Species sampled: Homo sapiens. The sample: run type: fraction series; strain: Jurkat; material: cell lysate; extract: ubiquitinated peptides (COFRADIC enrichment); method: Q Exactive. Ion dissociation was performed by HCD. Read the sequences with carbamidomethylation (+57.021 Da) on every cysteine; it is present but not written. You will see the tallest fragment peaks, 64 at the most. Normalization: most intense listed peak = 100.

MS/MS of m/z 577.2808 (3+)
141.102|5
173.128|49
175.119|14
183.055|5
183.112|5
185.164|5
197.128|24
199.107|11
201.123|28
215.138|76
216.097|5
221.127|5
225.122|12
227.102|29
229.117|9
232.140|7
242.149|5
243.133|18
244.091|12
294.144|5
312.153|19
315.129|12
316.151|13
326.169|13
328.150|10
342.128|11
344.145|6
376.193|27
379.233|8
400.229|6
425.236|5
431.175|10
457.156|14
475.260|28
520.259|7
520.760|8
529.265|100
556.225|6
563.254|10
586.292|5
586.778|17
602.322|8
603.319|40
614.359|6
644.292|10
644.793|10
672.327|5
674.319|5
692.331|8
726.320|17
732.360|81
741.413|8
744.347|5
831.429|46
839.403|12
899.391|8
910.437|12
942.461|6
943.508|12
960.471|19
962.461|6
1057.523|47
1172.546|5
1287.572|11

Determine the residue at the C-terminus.
Glycine, written G.

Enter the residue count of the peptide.
Residue count: 16.

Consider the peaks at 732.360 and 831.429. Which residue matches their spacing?
Taking the difference yields 99.069, in agreement with valine (V), residue mass 99.068.

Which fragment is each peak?
173.128 LS-CO internal | 183.112 LS-H2O internal | 199.107 PE-CO internal | 201.123 LS internal | 215.138 a2+ | 225.122 b2-H2O+ | 227.102 PE internal | 229.117 LD internal | 232.140 y2+ | 243.133 b2+ | 312.153 b3-H2O+ | 316.151 SLD internal | 326.169 PEV internal | 342.128 DPE internal | 344.145 LDD internal | 376.193 y4+ | 400.229 VSGR internal | 425.236 b4-H2O+ | 431.175 SLDD internal | 457.156 DDPE internal | 475.260 y5+ | 520.259 y10-H2O++ | 520.760 y10-H2O++ isotope | 529.265 y10++ | 586.292 y6-NH3+ | 586.778 y11++ | 603.319 y6+ | 644.292 y12++ | 644.793 y12++ isotope | 732.360 y7+ | 744.347 y14++ | 831.429 y8+ | 899.391 b8+ | 942.461 y9-H2O+ | 960.471 y9+ | 1057.523 y10+ | 1172.546 y11+ | 1287.572 y12+

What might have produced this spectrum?
ELSLDDPEVEQVSGRG [confident]

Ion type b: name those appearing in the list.
b2 and b8.